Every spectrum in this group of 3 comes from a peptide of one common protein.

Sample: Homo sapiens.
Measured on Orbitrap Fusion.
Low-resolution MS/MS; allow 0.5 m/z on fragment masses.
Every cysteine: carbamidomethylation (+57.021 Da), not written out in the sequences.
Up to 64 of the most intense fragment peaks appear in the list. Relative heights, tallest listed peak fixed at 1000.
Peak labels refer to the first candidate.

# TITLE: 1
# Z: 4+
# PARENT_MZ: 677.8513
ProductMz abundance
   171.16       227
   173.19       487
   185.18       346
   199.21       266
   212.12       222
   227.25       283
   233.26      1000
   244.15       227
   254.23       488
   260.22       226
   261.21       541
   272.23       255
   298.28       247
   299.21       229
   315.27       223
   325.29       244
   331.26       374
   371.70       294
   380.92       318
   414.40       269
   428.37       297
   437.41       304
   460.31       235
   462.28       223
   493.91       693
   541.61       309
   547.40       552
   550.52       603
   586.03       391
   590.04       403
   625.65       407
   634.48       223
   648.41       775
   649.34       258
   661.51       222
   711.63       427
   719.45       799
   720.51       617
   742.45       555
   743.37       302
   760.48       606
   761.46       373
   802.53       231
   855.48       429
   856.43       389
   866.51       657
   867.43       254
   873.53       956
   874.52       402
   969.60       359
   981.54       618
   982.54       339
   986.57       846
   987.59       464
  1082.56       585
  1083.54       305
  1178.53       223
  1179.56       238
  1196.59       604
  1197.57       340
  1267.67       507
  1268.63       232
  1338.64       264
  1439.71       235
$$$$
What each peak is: 233.26 (a(2)) | 244.15 (b(2)-NH3) | 260.22 (y(2)) | 261.21 (b(2)) | 331.26 (y(3)) | 460.31 (y(4)) | 462.28 (b(4)) | 547.40 (y(5)) | 634.48 (y(12)(2+)) | 648.41 (y(6)) | 649.34 (y(6) iso1) | 719.45 (y(7)) | 742.45 (b(7)-H2O) | 743.37 (b(7)-H2O iso1) | 760.48 (b(7)) | 761.46 (b(7) iso1) | 855.48 (b(8)-H2O or b(17)-H2O(2+)) | 866.51 (y(8)) | 867.43 (y(8) iso1) | 873.53 (b(8)) | 874.52 (b(8) iso1) | 969.60 (b(9)-NH3) | 981.54 (y(9)) | 982.54 (y(9) iso1) | 986.57 (b(9)) | 987.59 (b(9) iso1) | 1082.56 (y(10)) | 1083.54 (y(10) iso1) | 1178.53 (y(11)-H2O) | 1179.56 (y(11)-NH3) | 1196.59 (y(11)) | 1197.57 (y(11) iso1) | 1267.67 (y(12)) | 1268.63 (y(12) iso1) | 1338.64 (y(13)) | 1439.71 (y(14))
Potential peptides: {"FISNPNSIILAVTAANTDM(ox)ATSEALK": 0.99}

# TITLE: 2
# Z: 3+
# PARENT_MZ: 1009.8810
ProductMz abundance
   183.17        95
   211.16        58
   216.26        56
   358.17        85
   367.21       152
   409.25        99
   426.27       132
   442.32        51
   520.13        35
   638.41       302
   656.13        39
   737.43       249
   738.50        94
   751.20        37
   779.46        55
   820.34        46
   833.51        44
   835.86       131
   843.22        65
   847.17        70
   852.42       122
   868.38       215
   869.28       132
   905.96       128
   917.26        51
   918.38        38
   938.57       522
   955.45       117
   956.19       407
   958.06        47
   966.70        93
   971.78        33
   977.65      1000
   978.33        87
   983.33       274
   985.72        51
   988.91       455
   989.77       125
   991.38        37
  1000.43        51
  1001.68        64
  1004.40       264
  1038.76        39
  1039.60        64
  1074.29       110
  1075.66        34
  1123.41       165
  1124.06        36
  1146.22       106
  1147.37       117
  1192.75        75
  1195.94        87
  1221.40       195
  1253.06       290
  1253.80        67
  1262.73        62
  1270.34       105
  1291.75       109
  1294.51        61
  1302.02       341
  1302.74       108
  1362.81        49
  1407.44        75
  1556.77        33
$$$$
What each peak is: 216.26 (b(2)) | 409.25 (b(4)-NH3) | 426.27 (b(4)) | 442.32 (y(4)) | 638.41 (y(6)) | 737.43 (y(7)) | 738.50 (y(7) iso1) | 820.34 (b(16)-H3PO4(2+)) | 833.51 (b(15)(2+)) | 843.22 (y(16)(2+)) | 852.42 (y(8)) | 868.38 (y(24)(3+)) | 905.96 (y(25)(3+)) | 938.57 (y(26)(3+)) | 955.45 (y(18)(2+)) | 966.70 (b(18)-H2O(2+)) | 977.65 (parent-H3PO4(3+)) | 983.33 (b(19)-H3PO4(2+)) | 1039.60 (b(20)-H3PO4(2+)) | 1074.29 (y(21)-H3PO4(2+) or y(20)(2+)) | 1123.41 (y(21)(2+)) | 1146.22 (b(21)(2+)) | 1192.75 (y(11)) | 1195.94 (b(22)(2+)) | 1253.06 (y(23)(2+)) | 1291.75 (y(12)) | 1302.02 (y(24)(2+)) | 1362.81 (y(13)) | 1556.77 (y(15))
Potential peptides: {"SKPIPIM(ox)PAS(ph)PQKGHAVNLLDVPVPVAR": 0.99}

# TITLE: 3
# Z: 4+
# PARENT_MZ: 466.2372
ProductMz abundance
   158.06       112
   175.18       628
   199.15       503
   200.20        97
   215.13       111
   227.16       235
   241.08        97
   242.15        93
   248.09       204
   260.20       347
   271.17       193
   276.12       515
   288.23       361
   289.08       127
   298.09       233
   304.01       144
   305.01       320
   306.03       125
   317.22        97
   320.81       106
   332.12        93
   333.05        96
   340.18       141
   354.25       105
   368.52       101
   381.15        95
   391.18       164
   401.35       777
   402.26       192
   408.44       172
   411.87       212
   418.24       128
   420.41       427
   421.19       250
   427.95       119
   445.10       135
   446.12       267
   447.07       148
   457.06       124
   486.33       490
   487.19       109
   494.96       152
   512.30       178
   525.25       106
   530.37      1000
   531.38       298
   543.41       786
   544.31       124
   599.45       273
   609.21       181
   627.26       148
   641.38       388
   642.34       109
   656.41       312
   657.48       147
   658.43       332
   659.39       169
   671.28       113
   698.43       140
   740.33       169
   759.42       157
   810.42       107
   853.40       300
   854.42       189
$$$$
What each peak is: 175.18 (y(1)) | 199.15 (a(2)) | 227.16 (b(2)) | 271.17 (y(2)-NH3) | 288.23 (y(2)) | 401.35 (y(3)) | 402.26 (y(3) iso1) | 530.37 (y(4)) | 531.38 (y(4) iso1) | 543.41 (b(9)-H2O(2+)) | 641.38 (y(5)-NH3) | 642.34 (y(5)-NH3 iso1) | 658.43 (y(5)) | 659.39 (y(5) iso1) | 759.42 (y(6)) | 853.40 (b(7)) | 854.42 (b(7) iso1)
Potential peptides: {"IIQHCSNYSTQELLR": 0.99}

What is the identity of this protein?
Dynamin-1-like protein (DNM1L, O00429).

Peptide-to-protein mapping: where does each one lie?
FISNPNSIILAVTAANTDMATSEALK (173-198), IIQHCSNYSTQELLR (442-456), SKPIPIMPASPQKGHAVNLLDVPVPVAR (607-634).

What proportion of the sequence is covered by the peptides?
Of 736 residues, they cover 69 (9%).